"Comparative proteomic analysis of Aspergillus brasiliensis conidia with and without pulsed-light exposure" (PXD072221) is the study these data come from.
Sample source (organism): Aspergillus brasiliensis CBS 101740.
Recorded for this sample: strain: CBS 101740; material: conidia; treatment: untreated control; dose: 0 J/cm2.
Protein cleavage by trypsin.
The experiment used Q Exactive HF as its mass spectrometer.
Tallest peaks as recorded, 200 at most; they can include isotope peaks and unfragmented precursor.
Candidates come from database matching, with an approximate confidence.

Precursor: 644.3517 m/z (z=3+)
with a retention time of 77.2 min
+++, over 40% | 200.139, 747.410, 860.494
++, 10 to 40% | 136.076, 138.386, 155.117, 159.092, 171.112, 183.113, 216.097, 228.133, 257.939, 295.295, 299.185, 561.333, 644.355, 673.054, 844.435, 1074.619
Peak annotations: imm. W (159.092), a2 (200.139), internal TN (216.097), b2 (228.133), y5 (561.333), y6 (747.410), y7 (860.494), y9 (1074.619)
Leading candidate: NITNLDWTLIWATNKK
Assignment confidence: fairly high, 90%
Other contenders: none
Share of listed intensity explained: 60%
Protein match: glutamate--tRNA ligase (ASPBRDRAFT_157151, A0A1L9UCD9)
Protein's organism: Aspergillus brasiliensis
Neutral mass: 1930.033 Da